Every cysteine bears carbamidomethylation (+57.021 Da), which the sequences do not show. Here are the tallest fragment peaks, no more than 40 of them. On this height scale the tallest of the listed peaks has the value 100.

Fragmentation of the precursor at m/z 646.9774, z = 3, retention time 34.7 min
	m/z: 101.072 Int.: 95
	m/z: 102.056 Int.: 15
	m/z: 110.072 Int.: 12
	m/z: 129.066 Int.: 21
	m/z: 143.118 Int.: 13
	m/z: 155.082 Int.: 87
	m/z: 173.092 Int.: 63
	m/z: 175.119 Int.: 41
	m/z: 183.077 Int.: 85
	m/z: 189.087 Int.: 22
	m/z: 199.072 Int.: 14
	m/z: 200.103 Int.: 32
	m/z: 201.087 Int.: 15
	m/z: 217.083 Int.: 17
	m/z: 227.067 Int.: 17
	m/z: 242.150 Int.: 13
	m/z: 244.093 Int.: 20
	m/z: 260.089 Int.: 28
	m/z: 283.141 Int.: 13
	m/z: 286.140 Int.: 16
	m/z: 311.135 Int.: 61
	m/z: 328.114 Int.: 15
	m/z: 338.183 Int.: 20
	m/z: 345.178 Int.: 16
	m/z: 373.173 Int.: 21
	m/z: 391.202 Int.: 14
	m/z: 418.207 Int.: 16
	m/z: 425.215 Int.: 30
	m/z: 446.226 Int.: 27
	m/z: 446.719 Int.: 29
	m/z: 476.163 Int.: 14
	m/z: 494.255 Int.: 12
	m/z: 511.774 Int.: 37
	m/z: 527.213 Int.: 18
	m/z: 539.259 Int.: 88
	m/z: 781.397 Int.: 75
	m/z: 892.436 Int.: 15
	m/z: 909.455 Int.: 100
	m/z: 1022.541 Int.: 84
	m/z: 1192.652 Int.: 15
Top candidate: EAQDTSDGIIQK(+114.04)NSYR [99%]
Chemical formula: C79H127N25O32
Error: +1.3 ppm
From protein: Cyclic AMP-dependent transcription factor ATF-6 alpha (ATF6, P18850)
Stretches of unproven order: E1-A2, Q3-D7, G8-I9
What each peak is:
	m/z: 101.072 Int.: 95 [imm(Q)]
	m/z: 102.056 Int.: 15 [a(1)+]
	m/z: 110.072 Int.: 12 [n/a]
	m/z: 129.066 Int.: 21 [n/a]
	m/z: 143.118 Int.: 13 [n/a]
	m/z: 155.082 Int.: 87 [n/a]
	m/z: 173.092 Int.: 63 [a(2)+]
	m/z: 175.119 Int.: 41 [y(1)+]
	m/z: 183.077 Int.: 85 [b(2)-H2O+]
	m/z: 189.087 Int.: 22 [internal-TS]
	m/z: 199.072 Int.: 14 [internal-DT-H2O]
	m/z: 200.103 Int.: 32 [internal-AQ]
	m/z: 201.087 Int.: 15 [b(2)+]
	m/z: 217.083 Int.: 17 [internal-DT]
	m/z: 227.067 Int.: 17 [n/a]
	m/z: 242.150 Int.: 13 [internal-IQ]
	m/z: 244.093 Int.: 20 [internal-QD]
	m/z: 260.089 Int.: 28 [internal-SDG]
	m/z: 283.141 Int.: 13 [n/a]
	m/z: 286.140 Int.: 16 [internal-DGI]
	m/z: 311.135 Int.: 61 [b(3)-H2O+]
	m/z: 328.114 Int.: 15 [n/a]
	m/z: 338.183 Int.: 20 [y(2)+]
	m/z: 345.178 Int.: 16 [n/a]
	m/z: 373.173 Int.: 21 [internal-SDGI]
	m/z: 391.202 Int.: 14 [y(5)++]
	m/z: 418.207 Int.: 16 [n/a]
	m/z: 425.215 Int.: 30 [y(3)+]
	m/z: 446.226 Int.: 27 [y(6)-H2O++]
	m/z: 446.719 Int.: 29 [y(6)-NH3++]
	m/z: 476.163 Int.: 14 [n/a]
	m/z: 494.255 Int.: 12 [n/a]
	m/z: 511.774 Int.: 37 [y(7)++]
	m/z: 527.213 Int.: 18 [b(5)-H2O+]
	m/z: 539.259 Int.: 88 [y(4)+]
	m/z: 781.397 Int.: 75 [y(5)+]
	m/z: 892.436 Int.: 15 [y(6)-NH3+]
	m/z: 909.455 Int.: 100 [y(6)+]
	m/z: 1022.541 Int.: 84 [y(7)+]
	m/z: 1192.652 Int.: 15 [y(9)+]

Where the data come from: Sample source (organism): Homo sapiens. The sample: strain: U2OS; material: cells; treatment: MG132 (proteasome inhibitor); dose: 10 µM; time: 4 h; medium: DMEM with 10% fetal bovine serum; extract: diGly (K-ε-GG) antibody enrichment; fraction: pool P2. Protease for the digest: trypsin. Spectra were acquired by HCD fragmentation; the instrument was Q Exactive.